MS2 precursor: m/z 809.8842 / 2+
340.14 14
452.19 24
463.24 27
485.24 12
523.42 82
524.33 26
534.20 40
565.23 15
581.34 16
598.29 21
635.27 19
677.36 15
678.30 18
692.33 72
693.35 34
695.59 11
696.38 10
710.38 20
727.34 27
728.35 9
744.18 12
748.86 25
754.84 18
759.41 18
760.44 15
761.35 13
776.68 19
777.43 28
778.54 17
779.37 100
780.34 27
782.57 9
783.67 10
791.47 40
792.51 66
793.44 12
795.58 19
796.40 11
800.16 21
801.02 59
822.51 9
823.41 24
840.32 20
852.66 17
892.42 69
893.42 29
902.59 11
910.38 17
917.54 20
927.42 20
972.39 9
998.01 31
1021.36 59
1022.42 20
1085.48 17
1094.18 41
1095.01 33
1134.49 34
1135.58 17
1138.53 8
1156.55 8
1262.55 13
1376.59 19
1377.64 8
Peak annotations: 463.24: y3 +C(+57.02)QR; 534.20: y4 +A; 635.27: y5 +T; 692.33: y6 +G; 779.37: y7 +S; 892.42: y8 +L; 1021.36: y9 +E; 1134.49: y10 +L; 1262.55: y11 +Q; 1376.59: y12 +N; 485.24: b4; 598.29: b5 +L; 727.34: b6 +E; 840.32: b7 +L; 927.42: b8 +S; 1085.48: b10 +GT; 1156.55: b11 +A; 340.14: b3-NH3; 581.34: b5-NH3; 710.38: b6-NH3; 822.51: b7-H2O; 823.41: b7-NH3; 910.38: b8-NH3; 1138.53: b11-H2O; 801.02: p-H2O++; 693.35: y6 isotope; 728.35: b6 isotope; 780.34: y7 isotope; 893.42: y8 isotope; 1022.42: y9 isotope; 1135.58: y10 isotope; 1377.64: y12 isotope
ID: NQNQLELSGTAC(+57.02)QR
Estimated confidence: 99%
Theoretical neutral mass: 1617.7529 Da | Precursor mass error: +0.6 ppm | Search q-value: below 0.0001 | Measured neutral mass: 1617.754 Da | Stretches of unproven order: N1-Q2, C12-R14

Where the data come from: The biological source of the sample is Magallana gigas. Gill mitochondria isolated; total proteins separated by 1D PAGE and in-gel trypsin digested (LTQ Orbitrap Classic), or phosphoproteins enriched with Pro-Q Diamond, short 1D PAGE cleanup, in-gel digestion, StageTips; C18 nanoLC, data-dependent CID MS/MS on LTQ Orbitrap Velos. Sample conditions: material: gill mitochondria; extract: phosphoprotein-enriched mitochondrial proteins. Proteins were cut into peptides with trypsin. Expect fragment mass errors of up to 0.5 m/z.